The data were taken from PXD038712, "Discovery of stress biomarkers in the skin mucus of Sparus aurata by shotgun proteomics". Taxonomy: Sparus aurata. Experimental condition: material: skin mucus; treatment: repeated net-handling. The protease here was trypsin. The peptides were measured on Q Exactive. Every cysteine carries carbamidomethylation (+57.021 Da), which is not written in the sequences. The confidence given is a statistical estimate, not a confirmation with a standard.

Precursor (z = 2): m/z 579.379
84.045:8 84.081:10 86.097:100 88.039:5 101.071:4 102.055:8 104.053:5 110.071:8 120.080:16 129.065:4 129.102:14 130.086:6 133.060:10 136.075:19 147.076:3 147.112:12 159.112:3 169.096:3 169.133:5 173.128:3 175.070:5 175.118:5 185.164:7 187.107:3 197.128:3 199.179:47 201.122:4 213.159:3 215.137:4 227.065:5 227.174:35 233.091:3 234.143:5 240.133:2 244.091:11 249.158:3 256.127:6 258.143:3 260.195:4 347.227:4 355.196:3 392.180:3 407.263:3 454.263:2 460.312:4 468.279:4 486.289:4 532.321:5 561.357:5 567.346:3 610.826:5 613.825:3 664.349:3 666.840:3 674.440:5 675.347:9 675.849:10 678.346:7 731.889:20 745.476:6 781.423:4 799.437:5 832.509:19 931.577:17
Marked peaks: 147.112 (y1 +K); 234.143 (y2 +S); 347.227 (y3 +L); 460.312 (y4 +L); 561.357 (y5 +T); 674.440 (y6 +L); 745.476 (y7 +A); 832.509 (y8 +S); 931.577 (y9 +V); 227.174 (b2 +LL); 129.102 (y1-H2O); 130.086 (y1-NH3); 199.179 (a2); 159.112 (internal VS-CO); 169.096 (internal VS-H2O); 173.128 (internal LS-CO); 185.164 (internal LV-CO); 187.107 (internal VS); 197.128 (internal LT-H2O); 201.122 (internal LS); 213.159 (internal LV); 215.137 (internal LT); 240.133 (internal VSA-H2O); 258.143 (internal VSA); 84.081 (imm(K-NH3)); 86.097 (imm(L/I))
ID: LLVSALTLLSK 99%
Modifications: none | Explained intensity: 59% | Bond coverage: 9 of 10 | Source protein: Glucosamine 6-phosphate N-acetyltransferase (GNPNAT1, A0A671VEH9) | Residues: 142-152 | Species: Sparus aurata | Measured neutral mass: 1156.743 Da | Residues whose order the peaks leave open: none